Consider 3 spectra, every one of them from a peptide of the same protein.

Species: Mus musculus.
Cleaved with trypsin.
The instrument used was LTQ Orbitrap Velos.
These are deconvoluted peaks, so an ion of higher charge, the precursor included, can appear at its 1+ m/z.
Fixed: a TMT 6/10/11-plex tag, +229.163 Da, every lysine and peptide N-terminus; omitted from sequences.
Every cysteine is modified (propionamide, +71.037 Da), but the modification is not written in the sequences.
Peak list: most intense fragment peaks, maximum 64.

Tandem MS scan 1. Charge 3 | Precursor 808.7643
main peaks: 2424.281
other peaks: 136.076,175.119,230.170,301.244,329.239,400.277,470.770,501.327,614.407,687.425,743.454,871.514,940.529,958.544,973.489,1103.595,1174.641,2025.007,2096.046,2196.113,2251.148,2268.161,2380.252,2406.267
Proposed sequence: VATLEQSYEALCELAATRR (very strong)
Annotation:
immonium Y 136.076
y1 175.119
whole tag 230.170
a1 301.244
b1 329.239
b2 400.277
b3 501.327
b4 614.407
y6 687.425
b5 743.454
b6 871.514
b7-H2O 940.529
b7 958.544
y8-NH3 973.489
y9 1103.595
y10 1174.641
y17 2025.007
y18 2096.046
parent 2424.281

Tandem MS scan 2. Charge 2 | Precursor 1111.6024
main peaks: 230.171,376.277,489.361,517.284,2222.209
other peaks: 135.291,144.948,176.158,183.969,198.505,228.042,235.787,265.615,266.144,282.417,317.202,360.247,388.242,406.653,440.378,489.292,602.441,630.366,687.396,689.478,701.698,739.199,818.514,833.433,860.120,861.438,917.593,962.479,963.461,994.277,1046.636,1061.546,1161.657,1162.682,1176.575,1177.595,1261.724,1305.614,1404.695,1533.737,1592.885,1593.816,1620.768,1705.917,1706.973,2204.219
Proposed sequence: SAELGCTVDEVESLIK (very strong)
Annotation:
whole tag 230.171
b1 317.202
a2 360.247
y1 376.277
b2 388.242
a3 489.292
y2 489.361
b3 517.284
y3 602.441
b4 630.366
b5 687.396
y4 689.478
y5 818.514
b6 861.438
y6 917.593
b7 962.479
y7 1046.636
b8 1061.546
y8 1161.657
b9 1176.575
b10 1305.614
b11 1404.695
b12 1533.737
b13 1620.768
y13 1705.917
parent 2222.209

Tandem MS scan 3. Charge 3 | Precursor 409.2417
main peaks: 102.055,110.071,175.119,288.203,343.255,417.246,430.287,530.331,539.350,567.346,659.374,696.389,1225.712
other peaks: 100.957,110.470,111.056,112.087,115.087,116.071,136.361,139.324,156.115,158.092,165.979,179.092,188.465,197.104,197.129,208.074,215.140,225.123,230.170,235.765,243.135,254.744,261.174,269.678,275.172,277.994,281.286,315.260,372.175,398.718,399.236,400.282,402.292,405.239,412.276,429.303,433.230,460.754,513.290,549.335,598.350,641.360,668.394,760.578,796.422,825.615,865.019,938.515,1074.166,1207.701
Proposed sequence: LSHELELR (very strong)
Annotation:
immonium E 102.055
immonium H 110.071
immonium R-NH3 112.087
y1-NH3 158.092
y1 175.119
int(EL-CO) 215.140
int(EL-H2O) 225.123
whole tag 230.170
int(EL) 243.135
b3-H2O(2+) 275.172
y2 288.203
a1 315.260
b1 343.255
int(ELE) 372.175
y6(2+) 398.718
y3-H2O 399.236
a2 402.292
b5(2+) 405.239
b2-H2O 412.276
y3 417.246
b2 430.287
y7-H2O(2+) 433.230
b6-H2O(2+) 460.754
y4 530.331
a3 539.350
b3-H2O 549.335
b3 567.346
y5-H2O 641.360
y5 659.374
a4 668.394
b4 696.389
b6 938.515
parent 1225.712

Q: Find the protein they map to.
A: Spectrin beta chain (Sptbn2, Q68FG2).